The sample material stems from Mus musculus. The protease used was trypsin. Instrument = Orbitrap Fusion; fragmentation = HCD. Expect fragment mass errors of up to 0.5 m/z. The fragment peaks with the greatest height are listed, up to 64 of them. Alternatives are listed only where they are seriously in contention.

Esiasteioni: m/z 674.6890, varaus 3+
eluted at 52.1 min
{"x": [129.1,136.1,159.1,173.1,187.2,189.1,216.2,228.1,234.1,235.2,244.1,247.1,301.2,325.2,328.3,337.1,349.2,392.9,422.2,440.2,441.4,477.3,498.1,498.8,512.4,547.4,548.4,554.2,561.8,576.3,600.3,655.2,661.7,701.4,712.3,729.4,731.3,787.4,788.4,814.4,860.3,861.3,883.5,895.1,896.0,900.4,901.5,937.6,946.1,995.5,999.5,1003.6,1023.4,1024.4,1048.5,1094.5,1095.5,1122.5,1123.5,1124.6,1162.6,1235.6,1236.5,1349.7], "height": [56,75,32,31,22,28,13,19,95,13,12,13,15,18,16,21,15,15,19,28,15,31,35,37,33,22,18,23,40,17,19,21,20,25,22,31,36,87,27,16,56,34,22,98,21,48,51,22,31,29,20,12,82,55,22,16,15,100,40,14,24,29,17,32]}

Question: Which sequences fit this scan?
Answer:
- MGVGRLDMYVLNPVKDSK: 99%

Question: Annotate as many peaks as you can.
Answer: 234.1 y2 +SK | 349.2 y3 +D | 477.3 y4 +K | 576.3 y5 +V | 337.1 y6^2+ +P | 787.4 y7 +N | 900.4 y8 +L | 999.5 y9 +V | 1162.6 y10 +Y | 946.1 y17^2+ | 189.1 b2 +MG | 729.4 b7 | 860.3 b8 +M | 1023.4 b9 +Y | 512.4 b9^2+ | 1122.5 b10 +V | 561.8 b10^2+ | 1235.6 b11 +L | 1349.7 b12 +N | 895.1 b16^2+ | 129.1 y1-H2O | 712.3 b7-NH3 | 136.1 Imm-Y | 788.4 y7 isotope | 861.3 b8 isotope | 1024.4 b9 isotope | 1123.5 b10 isotope | 1236.5 b11 isotope

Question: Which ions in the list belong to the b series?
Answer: b2, b7, b8, b9, b10, b11, b12 and b16.

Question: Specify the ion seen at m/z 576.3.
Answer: m/z 576.3 is y5: the last 5 residues (VKDSK), charge 1+.

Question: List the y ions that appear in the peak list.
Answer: y2, y3, y4, y5, y6, y7, y8, y9, y10 and y17.

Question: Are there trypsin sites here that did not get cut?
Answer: Number missed: 2, directly after R5 and K15.